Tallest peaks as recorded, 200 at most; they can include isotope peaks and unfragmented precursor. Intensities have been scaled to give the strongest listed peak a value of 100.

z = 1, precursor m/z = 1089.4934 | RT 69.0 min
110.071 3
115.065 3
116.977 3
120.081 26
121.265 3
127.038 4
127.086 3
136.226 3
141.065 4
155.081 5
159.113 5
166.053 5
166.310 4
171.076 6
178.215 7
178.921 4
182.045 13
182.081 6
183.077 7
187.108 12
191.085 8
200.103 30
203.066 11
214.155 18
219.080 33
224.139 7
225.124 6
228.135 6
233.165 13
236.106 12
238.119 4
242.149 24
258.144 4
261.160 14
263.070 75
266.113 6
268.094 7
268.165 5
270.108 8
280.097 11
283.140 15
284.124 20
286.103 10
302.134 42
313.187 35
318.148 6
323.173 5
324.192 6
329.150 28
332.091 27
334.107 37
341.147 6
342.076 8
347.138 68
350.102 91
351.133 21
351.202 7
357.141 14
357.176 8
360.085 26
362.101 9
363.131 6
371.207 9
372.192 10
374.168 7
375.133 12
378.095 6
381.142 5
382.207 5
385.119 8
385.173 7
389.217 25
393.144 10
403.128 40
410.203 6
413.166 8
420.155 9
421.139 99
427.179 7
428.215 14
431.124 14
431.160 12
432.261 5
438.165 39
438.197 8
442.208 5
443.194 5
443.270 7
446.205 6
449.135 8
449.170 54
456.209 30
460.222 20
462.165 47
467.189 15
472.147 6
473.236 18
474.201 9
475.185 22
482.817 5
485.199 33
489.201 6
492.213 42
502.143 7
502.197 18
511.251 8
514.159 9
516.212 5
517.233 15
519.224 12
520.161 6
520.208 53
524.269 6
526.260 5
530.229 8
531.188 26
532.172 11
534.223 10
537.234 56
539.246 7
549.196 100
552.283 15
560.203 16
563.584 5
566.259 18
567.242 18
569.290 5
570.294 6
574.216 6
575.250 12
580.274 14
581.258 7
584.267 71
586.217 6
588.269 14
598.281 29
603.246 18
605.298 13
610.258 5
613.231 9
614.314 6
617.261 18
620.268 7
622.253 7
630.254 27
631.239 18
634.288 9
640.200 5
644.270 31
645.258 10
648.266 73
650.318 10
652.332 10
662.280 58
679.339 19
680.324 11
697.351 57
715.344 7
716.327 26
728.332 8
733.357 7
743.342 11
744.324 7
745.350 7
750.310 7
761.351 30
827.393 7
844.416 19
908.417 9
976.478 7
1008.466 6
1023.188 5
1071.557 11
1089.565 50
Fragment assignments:
182.081  y1
329.150  y2
570.294  y4
187.108  b2
302.134  b3
449.170  b4
520.208  b5
648.266  b6
761.351  b7
908.417  b8
552.283  y4-H2O
385.173  b4-CH4SO
431.160  b4-H2O
456.209  b5-CH4SO
502.197  b5-H2O
584.267  b6-CH4SO
630.254  b6-H2O
631.239  b6-NH3
697.351  b7-CH4SO
743.342  b7-H2O
744.324  b7-NH3
844.416  b8-CH4SO
159.113  a2
492.213  a5
620.268  a6
733.357  a7
120.081  Imm-F
Top hit: VSDM(+15.99)AQLFY
Probability correct: 0.99
Modifications: oxidation on M4
Elemental formula: C49H72N10O16S
Calculated monoisotopic mass: 1088.4848 Da
Share of listed intensity explained: 24%
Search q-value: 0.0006
Organism: Homo sapiens
Stretches of unproven order: V1-S2

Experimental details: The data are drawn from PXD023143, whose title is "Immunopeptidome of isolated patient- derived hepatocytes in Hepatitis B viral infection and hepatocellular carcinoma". Species of origin: Homo sapiens. Recorded for this sample: extract: HLA-I bound peptides (immunoprecipitation). Undigested sample; no protease applied. For these measurements the instrument was Orbitrap Fusion Lumos and fragmentation was done by HCD.